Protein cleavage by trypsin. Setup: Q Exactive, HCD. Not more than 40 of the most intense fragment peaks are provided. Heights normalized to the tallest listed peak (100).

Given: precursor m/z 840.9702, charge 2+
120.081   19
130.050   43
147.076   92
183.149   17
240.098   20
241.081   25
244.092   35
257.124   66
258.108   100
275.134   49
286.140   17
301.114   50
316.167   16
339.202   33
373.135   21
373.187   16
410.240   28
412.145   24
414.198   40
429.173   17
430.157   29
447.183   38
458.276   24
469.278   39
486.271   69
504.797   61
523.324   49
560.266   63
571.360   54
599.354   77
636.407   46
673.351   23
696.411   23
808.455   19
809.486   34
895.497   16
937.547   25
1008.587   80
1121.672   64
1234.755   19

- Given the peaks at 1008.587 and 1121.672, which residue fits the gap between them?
  The gap equals 113.085 and corresponds to leucine or isoleucine (L/I), which has a residue mass of 113.084.

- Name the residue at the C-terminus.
  That is glutamine (Q).

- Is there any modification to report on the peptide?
  No, nothing to report.

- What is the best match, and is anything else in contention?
  LPFAGLPIQALLGDQQ
Confidence: 99%
Next best: -

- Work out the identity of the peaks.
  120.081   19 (immonium F)
130.050   43 (y1-NH3)
147.076   92 (y1)
183.149   17 (a2)
240.098   20 (?)
241.081   25 (?)
244.092   35 (internal DQ)
257.124   66 (y2-H2O)
258.108   100 (y2-NH3)
275.134   49 (y2)
286.140   17 (internal LGD)
301.114   50 (internal GDQ)
316.167   16 (internal PFA)
339.202   33 (internal PIQ)
373.135   21 (y3-NH3)
373.187   16 (internal PFAG)
410.240   28 (internal PIQA)
412.145   24 (?)
414.198   40 (internal LGDQ)
429.173   17 (y4-H2O)
430.157   29 (y4-NH3)
447.183   38 (y4)
458.276   24 (a5)
469.278   39 (?)
486.271   69 (b5)
504.797   61 (?)
523.324   49 (internal PIQAL)
560.266   63 (y5)
571.360   54 (a6)
599.354   77 (b6)
636.407   46 (internal PIQALL)
673.351   23 (y6)
696.411   23 (b7)
808.455   19 (?)
809.486   34 (b8)
895.497   16 (?)
937.547   25 (b9)
1008.587   80 (b10)
1121.672   64 (b11)
1234.755   19 (b12)

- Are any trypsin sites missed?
  No, none.

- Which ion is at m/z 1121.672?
  Peak at m/z 1121.672, assigned b11: the first 11 residues (LPFAGLPIQAL), charge 1+.